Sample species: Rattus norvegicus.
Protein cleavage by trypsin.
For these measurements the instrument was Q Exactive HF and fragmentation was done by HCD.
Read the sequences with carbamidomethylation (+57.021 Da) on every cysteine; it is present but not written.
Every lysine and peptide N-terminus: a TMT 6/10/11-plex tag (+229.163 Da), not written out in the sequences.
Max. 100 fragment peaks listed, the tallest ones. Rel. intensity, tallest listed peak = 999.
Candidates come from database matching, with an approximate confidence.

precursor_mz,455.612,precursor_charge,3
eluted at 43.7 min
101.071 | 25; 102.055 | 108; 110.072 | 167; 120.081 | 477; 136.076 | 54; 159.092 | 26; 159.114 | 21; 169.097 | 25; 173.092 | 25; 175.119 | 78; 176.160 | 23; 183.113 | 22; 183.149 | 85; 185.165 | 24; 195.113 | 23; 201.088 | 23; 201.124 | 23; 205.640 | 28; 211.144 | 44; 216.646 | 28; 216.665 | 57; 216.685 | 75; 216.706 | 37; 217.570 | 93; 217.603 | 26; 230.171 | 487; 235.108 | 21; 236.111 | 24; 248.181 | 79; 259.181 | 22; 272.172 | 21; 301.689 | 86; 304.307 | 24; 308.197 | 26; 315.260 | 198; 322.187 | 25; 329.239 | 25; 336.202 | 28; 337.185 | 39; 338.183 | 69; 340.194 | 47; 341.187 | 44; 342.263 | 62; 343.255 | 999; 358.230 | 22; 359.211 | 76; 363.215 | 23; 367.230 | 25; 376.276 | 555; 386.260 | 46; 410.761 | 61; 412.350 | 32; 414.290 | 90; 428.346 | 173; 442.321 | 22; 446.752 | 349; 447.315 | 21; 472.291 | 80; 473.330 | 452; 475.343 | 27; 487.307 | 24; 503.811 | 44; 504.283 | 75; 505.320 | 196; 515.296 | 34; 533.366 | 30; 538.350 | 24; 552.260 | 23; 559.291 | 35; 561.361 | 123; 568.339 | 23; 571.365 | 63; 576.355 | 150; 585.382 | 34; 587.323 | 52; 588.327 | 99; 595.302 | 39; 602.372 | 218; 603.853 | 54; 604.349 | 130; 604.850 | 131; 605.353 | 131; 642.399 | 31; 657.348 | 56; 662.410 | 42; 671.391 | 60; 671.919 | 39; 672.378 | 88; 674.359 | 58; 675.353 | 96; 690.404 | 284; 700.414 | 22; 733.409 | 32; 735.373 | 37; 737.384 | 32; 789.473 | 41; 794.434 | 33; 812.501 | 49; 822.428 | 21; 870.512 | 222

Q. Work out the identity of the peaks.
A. {"y1 +K": 376.276, "y2 +E": 505.320, "y3 +A": 576.355, "b1 +L": 343.255, "b2 +A": 414.290, "b3 +F": 561.361, "b4 +E": 690.404, "b5 +V": 789.473, "y2-H2O": 487.307, "a1": 315.260, "a3": 533.366, "a4": 662.410, "immonium E": 102.055, "immonium F": 120.081, "intact tag": 230.171}

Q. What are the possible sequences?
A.
- LAFEVAEK [confident]

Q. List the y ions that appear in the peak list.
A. y1, y2 and y3.

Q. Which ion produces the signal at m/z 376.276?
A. The signal at m/z 376.276 corresponds to y1, namely the last residue (K), charge 1+.

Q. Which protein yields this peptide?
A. MICAL-like protein 1 (Micall1, D3ZQL6), residues 65 to 72.

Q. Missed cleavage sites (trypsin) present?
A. No site was missed.